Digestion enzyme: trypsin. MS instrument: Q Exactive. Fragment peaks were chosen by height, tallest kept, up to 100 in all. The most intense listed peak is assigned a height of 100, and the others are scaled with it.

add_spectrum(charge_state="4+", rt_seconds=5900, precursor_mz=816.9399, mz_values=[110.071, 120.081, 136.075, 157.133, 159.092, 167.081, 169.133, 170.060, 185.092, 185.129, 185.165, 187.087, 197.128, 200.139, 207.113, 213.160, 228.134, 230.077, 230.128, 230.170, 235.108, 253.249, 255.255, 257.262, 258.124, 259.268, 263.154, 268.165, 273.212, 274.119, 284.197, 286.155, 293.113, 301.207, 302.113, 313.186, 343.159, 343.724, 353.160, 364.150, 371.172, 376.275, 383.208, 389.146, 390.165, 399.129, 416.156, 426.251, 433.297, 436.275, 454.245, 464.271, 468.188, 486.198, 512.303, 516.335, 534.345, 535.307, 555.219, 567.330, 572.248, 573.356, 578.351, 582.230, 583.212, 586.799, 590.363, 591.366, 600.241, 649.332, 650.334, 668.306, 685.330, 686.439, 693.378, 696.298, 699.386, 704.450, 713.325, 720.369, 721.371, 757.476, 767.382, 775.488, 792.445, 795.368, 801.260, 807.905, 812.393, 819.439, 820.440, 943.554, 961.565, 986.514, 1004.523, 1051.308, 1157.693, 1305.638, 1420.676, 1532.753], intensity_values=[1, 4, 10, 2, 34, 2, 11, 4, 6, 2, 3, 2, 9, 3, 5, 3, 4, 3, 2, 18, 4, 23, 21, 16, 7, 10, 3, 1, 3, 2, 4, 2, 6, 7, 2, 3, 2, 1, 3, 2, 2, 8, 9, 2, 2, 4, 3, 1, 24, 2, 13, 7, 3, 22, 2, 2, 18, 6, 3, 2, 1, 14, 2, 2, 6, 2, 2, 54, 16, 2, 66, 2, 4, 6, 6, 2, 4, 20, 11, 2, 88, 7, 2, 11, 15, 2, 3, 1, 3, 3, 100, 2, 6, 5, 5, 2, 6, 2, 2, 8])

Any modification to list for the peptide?
Yes. The peptide carries the following: a TMT 6/10/11-plex tag on the N-terminus and a TMT 6/10/11-plex tag on K26.

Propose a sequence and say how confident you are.
(+229.16)-AYADAVPSWDNIVIAYEPVWAIGTGK(+229.16) (firm, 99%)

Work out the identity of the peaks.
y1: 376.275
y2: 433.297
y3: 534.345
y4: 591.366
y5: 704.450
y6: 775.488
y7: 961.565
y9: 1157.693
b1: 301.207
b2: 464.271
b3: 535.307
b4: 650.334
b5: 721.371
b6: 820.440
b8: 1004.523
b10: 1305.638
b12: 1532.753
y3-H2O: 516.335
y4-H2O: 573.356
y5-H2O: 686.439
y5-H2O 2+: 343.724
y6-H2O: 757.476
y7-H2O: 943.554
b8-H2O: 986.514
a1: 273.212
a2: 436.275
a5: 693.378
a6: 792.445
internal-IA-CO: 157.133
internal-PS-H2O: 167.081
internal-VP-CO: 169.133
internal-PS: 185.092
internal-IA: 185.129
internal-IV-CO: 185.165
internal-VP: 197.128
internal-NI-CO: 200.139
internal-YA-CO: 207.113
internal-IV: 213.160
internal-NI: 228.134
internal-DN: 230.077
internal-WA-CO: 230.128
internal-YA: 235.108
internal-WA: 258.124
internal-AVP: 268.165
internal-SW: 274.119
internal-VIA: 284.197
internal-VW: 286.155
internal-YE: 293.113
internal-WD: 302.113
internal-DNI: 343.159
internal-PSW-H2O: 353.160
internal-AYE: 364.150
internal-PSW: 371.172
internal-PVW: 383.208
internal-SWD: 389.146
internal-YEP: 390.165
internal-WDN: 416.156
internal-PVWA: 454.245
internal-PSWD: 486.198
internal-PVWAI: 567.330
internal-PSWDN: 600.241
internal-PSWDNI: 713.325
immonium Y: 136.075
immonium W: 159.092
tag ion: 230.170

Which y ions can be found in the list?
y1, y2, y3, y4, y5, y6, y7 and y9.

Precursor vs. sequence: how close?
We calculate m/z 816.9391, so the error is +1.0 ppm.